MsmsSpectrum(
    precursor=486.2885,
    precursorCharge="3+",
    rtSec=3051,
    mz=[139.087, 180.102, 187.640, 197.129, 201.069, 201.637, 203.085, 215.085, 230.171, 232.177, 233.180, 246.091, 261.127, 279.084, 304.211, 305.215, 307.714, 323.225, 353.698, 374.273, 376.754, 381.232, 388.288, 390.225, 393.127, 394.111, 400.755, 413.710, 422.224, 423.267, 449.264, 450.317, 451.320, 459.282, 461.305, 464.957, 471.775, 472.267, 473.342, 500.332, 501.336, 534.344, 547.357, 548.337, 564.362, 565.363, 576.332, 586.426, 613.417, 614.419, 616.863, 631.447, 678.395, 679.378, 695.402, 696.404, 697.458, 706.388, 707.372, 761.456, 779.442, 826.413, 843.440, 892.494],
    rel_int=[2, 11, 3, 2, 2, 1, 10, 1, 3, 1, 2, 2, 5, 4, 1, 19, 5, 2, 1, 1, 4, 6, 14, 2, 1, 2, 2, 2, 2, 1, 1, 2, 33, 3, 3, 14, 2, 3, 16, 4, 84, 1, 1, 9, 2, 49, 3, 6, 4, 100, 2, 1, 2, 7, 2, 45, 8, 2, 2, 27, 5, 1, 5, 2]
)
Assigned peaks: 614.419 b3, 501.336 b2, 565.363 y2, 696.404 y3, 451.320 y1, 761.456 b4, 305.215 cleaved tag, 473.342 a2, 464.957 precursor-64^3, 548.337 y2-17, 697.458 b4-64, 679.378 y3-17, 586.426 a3, 779.442 y4-64, 261.127 int(LM[Oxidation]), 843.440 y4, 279.084 int(M[Oxidation]M), 390.225 y4-64^2, 422.224 y4^2, 246.091 int(MN), 413.710 y4-17^2, 892.494 b5, 678.395 y3-18, 374.273 a1, 393.127 int(M[Oxidation]MN), 547.357 y2-18, 826.413 y4-17
Rank 1: [TMTpro]-PVLM[Oxidation]MNK[TMTpro], probability 99%
Mods: a TMTpro tag on the N-terminus, oxidation on M4 and a TMTpro tag on K7; Error: -0.1 ppm; Matched intensity: 80%; Backbone bonds with an ion: 5 of 6; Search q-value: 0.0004; From protein: Elongation factor 2 (Eef2, P58252); Measured neutral mass: 1455.844 Da; Stretches of unproven order: P1-V2

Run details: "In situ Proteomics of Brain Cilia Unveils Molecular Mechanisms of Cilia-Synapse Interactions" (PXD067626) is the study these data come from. Organism of origin: Mus musculus. Sample conditions: extract: streptavidin-enriched biotinylated proteins; fraction: fraction 11. Cleavage enzyme: trypsin. The method of fragmentation was HCD.